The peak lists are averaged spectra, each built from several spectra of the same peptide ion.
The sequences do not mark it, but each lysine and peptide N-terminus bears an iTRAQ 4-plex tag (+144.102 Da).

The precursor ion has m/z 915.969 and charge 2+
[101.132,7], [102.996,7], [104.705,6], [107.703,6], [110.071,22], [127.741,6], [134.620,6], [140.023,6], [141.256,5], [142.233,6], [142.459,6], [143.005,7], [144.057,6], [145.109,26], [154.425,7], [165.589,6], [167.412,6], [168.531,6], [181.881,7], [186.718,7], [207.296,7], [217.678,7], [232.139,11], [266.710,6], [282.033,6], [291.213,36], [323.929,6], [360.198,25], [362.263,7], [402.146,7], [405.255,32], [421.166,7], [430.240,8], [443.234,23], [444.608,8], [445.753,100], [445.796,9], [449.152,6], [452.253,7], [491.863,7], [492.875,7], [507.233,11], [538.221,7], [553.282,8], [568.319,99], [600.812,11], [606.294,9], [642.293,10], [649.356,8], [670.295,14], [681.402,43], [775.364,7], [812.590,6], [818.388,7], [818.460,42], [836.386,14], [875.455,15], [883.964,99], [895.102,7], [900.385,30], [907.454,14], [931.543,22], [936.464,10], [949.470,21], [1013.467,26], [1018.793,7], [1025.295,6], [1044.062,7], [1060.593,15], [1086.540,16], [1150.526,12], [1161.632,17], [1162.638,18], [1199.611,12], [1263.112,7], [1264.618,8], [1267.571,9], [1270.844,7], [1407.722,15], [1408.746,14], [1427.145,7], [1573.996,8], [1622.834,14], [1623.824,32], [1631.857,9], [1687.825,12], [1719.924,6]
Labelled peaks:
- 291.213: y1 +K
- 405.255: y2 +N
- 568.319: y3 +Y
- 681.402: y4 +I
- 818.460: y5 +H
- 931.543: y6 +L
- 1060.593: y7 +E
- 1161.632: y8 +T
- 232.139: b1 +S
- 360.198: b2 +Q
- 507.233: b3 +M[Oxidation]
- 670.295: b4 +Y
- 900.385: b6 +TE
- 1013.467: b7 +L
- 1150.526: b8 +H
- 1407.722: y10-CH4SO
- 443.234: b3-CH4SO
- 606.294: b4-CH4SO
- 836.386: b6-CH4SO
- 949.470: b7-CH4SO
- 1086.540: b8-CH4SO
- 1199.611: b9-CH4SO
- 642.293: a4
- 883.964: p-CH4SO++
- 907.454: p-NH3++
- 110.071: imm H
- 145.109: whole tag
- 1162.638: y8 iso1
- 1408.746: y10-CH4SO iso1
First choice: SQM[Oxidation]YTELHIYNK
Estimated probability: 99%
PTMs: oxidation on M3 | Chemical formula: C76[13C]6H127N19[15N]2O24S | Intensity explained: 58% | Residues whose order the peaks leave open: none

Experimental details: Sample from Plasmodium falciparum. Frag. method: HCD.